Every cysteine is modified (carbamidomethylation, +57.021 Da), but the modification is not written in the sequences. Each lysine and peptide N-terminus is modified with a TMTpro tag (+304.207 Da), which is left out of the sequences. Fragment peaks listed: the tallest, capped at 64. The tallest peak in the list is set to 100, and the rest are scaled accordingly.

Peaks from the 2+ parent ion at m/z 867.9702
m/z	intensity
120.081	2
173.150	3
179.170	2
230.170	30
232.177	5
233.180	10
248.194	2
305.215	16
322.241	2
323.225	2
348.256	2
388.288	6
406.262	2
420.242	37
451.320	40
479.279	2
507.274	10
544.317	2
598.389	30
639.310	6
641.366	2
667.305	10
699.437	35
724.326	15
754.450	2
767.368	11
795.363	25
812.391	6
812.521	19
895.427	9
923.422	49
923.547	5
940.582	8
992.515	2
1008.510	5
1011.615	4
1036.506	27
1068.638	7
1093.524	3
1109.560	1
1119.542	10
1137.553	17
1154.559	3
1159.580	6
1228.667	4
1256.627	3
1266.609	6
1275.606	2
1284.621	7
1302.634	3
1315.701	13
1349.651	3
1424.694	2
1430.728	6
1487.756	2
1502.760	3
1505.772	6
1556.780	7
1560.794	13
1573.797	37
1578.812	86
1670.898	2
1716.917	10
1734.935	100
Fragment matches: 1734.935 -> precursor, 923.422 -> b6, 451.320 -> y1, 420.242 -> b1, 699.437 -> y3, 598.389 -> y2, 1036.506 -> b7, 795.363 -> b5, 812.521 -> y4, 1137.553 -> b8, 305.215 -> tag ion, 724.326 -> b4, 1315.701 -> y9, 767.368 -> a5, 667.305 -> b3, 1119.542 -> b8-H2O, 507.274 -> b2, 895.427 -> a6, 940.582 -> y5, 1068.638 -> y7, 1284.621 -> b9, 639.310 -> a3, 1266.609 -> b9-H2O, 1008.510 -> a7, 923.547 -> y5-NH3, 1011.615 -> y6, 1228.667 -> y8, 1256.627 -> a9, 479.279 -> a2, 120.081 -> imm(F), 1109.560 -> a8
Peptide call: DSCGAQLTFK, secure
PTMs: only the fixed ones; Theoretical neutral mass: 1733.9268 Da; Cleavages seen: 9 of 9; Taxon: Python bivittatus

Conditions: In terms of species, the sample is from Python bivittatus. Experimental condition: material: heart ventricle tissue; mixed: pooled feeding timepoints (TMT multiplex). For digestion, trypsin was used. The instrument used was Q Exactive HF-X. Multiply charged fragments may be listed at their singly charged m/z, since the data were charge-deconvoluted.